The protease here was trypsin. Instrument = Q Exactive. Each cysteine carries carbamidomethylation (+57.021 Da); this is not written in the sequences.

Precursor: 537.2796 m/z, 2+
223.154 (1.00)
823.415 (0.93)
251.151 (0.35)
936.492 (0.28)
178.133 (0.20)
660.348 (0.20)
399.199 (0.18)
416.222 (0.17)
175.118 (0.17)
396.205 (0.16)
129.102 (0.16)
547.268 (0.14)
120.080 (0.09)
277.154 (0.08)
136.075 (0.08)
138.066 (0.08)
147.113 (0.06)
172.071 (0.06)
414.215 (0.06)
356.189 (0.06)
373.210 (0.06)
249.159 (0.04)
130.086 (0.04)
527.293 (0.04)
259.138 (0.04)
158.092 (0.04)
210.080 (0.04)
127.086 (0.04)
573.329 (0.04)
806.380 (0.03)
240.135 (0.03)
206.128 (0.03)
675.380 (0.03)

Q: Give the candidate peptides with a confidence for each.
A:
1. HIYLMPSGR, 99%

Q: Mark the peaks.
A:
  136.075 imm(Y)
  158.092 y1-NH3
  175.118 y1
  223.154 a2
  249.159 int(IY-CO)
  251.151 b2
  277.154 int(IY)
  396.205 b3-H2O
  399.199 y4-NH3
  414.215 b3
  416.222 y4
  527.293 b4
  547.268 y5
  660.348 y6
  806.380 y7-NH3
  823.415 y7
  936.492 y8

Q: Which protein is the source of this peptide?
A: Aspartate aminotransferase, cytoplasmic (Got1, P13221), residues 379 to 387.

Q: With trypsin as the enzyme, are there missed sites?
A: No missed sites.

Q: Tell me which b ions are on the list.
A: b2, b3 and b4.